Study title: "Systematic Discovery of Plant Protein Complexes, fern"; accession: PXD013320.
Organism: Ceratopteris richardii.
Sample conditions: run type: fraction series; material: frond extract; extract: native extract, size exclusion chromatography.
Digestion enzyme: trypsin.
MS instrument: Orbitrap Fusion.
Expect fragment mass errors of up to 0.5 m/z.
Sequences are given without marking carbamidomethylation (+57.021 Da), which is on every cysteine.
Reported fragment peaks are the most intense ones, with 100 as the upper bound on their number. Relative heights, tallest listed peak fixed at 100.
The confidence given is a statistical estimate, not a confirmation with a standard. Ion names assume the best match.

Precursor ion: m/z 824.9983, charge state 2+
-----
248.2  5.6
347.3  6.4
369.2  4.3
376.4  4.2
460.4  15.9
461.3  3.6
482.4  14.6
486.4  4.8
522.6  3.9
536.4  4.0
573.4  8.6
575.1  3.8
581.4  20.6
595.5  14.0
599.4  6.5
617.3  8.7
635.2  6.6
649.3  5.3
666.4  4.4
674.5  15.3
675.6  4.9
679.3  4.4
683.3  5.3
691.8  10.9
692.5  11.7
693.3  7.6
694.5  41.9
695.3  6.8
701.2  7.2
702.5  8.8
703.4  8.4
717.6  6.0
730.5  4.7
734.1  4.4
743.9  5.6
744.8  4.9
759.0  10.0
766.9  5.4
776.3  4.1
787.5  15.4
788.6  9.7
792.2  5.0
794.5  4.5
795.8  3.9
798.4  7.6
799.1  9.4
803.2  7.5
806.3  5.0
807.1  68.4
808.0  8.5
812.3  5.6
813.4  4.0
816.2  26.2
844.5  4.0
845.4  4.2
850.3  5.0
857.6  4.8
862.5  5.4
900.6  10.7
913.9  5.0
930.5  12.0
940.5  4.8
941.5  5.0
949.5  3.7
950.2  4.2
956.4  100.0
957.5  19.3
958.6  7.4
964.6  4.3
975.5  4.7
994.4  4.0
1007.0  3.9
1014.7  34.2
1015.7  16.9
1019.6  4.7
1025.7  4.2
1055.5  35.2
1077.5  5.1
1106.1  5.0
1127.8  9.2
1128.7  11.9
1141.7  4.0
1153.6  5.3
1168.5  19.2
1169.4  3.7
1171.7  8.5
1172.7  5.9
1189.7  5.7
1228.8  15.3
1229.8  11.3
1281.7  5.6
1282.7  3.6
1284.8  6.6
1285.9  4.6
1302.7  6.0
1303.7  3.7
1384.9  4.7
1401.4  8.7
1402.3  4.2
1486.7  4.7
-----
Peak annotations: 248.2 -> y2+ +TK; 347.3 -> y3+ +V; 460.4 -> y4+ +L; 573.4 -> y5+ +L; 674.5 -> y6+ +T; 787.5 -> y7+ +L; 900.6 -> y8+ +L; 1014.7 -> y9+ +N; 1127.8 -> y10+ +L; 1228.8 -> y11+ +T; 862.5 -> b8+; 975.5 -> b9+ +L; 1189.7 -> b11+ +TL; 1302.7 -> b12+ +L; 617.3 -> b6-H2O+; 844.5 -> b8-H2O+; 845.4 -> b8-NH3+; 1171.7 -> b11-H2O+; 1284.8 -> b12-H2O+; 816.2 -> p-H2O++; 461.3 -> y4+ iso1; 675.6 -> y6+ iso1; 788.6 -> y7+ iso1; 1015.7 -> y9+ iso1; 1229.8 -> y11+ iso1; 1303.7 -> b12+ iso1
Top candidate: FTTATLNLLTLLVTK (secure)
Mods: none
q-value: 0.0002
Residues the ladder does not order: F1-A4, T14-K15